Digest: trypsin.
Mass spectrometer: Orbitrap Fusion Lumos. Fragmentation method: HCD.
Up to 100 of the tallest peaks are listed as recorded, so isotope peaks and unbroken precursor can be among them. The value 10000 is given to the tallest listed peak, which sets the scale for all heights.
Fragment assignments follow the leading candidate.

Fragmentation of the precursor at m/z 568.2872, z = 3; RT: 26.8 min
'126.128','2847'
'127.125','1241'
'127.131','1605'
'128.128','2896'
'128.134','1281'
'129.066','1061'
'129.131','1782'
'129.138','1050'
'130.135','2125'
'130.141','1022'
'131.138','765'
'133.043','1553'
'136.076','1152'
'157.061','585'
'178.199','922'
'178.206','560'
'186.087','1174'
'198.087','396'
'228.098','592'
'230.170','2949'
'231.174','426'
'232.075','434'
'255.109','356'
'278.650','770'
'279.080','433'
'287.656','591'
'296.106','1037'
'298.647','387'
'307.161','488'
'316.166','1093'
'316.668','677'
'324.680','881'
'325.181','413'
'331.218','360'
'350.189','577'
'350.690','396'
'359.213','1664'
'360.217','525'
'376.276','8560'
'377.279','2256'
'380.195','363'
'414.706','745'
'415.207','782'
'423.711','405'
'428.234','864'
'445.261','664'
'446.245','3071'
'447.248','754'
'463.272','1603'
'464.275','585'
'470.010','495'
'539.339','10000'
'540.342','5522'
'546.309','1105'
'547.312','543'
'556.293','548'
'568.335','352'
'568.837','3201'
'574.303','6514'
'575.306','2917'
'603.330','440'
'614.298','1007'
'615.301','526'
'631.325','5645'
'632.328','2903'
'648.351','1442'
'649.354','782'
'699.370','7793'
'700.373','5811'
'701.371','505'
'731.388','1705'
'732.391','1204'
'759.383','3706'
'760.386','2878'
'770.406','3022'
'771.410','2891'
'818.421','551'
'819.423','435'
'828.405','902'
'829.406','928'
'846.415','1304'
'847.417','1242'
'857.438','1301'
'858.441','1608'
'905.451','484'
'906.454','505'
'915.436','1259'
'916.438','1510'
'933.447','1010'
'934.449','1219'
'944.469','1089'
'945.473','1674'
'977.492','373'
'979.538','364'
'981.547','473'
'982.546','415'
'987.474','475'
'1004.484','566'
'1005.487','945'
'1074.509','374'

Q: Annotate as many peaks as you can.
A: {"126.128": "reporter ion", "127.125": "reporter ion", "127.131": "reporter ion", "128.128": "reporter ion", "128.134": "reporter ion", "129.131": "reporter ion", "129.138": "reporter ion", "130.135": "reporter ion", "130.141": "reporter ion", "131.138": "reporter ion", "133.043": "immonium C(cam)", "136.076": "immonium Y", "186.087": "internal QG", "230.170": "cleaved tag", "231.174": "cleaved tag M+1", "232.075": "internal AC[Carbamidomethyl]", "331.218": "a(1)", "350.189": "y(3)(2+)", "350.690": "y(3)(2+) M+1", "359.213": "b(1)", "360.217": "b(1) M+1", "376.276": "y(1)", "377.279": "y(1) M+1", "428.234": "b(2)-H2O", "446.245": "b(2)", "447.248": "b(2) M+1", "539.339": "y(2)", "540.342": "y(2) M+1", "546.309": "a(3)", "547.312": "a(3) M+1", "556.293": "b(3)-H2O", "574.303": "b(3)", "575.306": "b(3) M+1", "603.330": "a(4)", "614.298": "b(4)-NH3", "615.301": "b(4)-NH3 M+1", "631.325": "b(4)", "632.328": "b(4) M+1", "699.370": "y(3)", "700.373": "y(3) M+1", "701.371": "y(3) M+2", "731.388": "a(5)", "732.391": "a(5) M+1", "759.383": "b(5)", "760.386": "b(5) M+1", "770.406": "y(4)", "771.410": "y(4) M+1", "818.421": "a(6)", "819.423": "a(6) M+1", "828.405": "b(6)-H2O", "829.406": "b(6)-H2O M+1", "846.415": "b(6)", "847.417": "b(6) M+1", "857.438": "y(5)", "905.451": "a(7)", "906.454": "a(7) M+1", "915.436": "b(7)-H2O", "933.447": "b(7)", "944.469": "y(6)", "1004.484": "b(8)"}

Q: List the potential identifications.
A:
1. [TMT6plex]-ESQGQSSAC[Carbamidomethyl]YK[TMT6plex] | 0.99

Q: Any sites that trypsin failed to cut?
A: None.

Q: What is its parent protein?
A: Selenoprotein P (Selenop, P70274), residues 20 to 30.

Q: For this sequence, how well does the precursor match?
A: With a calculated m/z of 568.2872, the error comes to 0.0 ppm.

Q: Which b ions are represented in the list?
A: b1, b2, b3, b4, b5, b6, b7 and b8.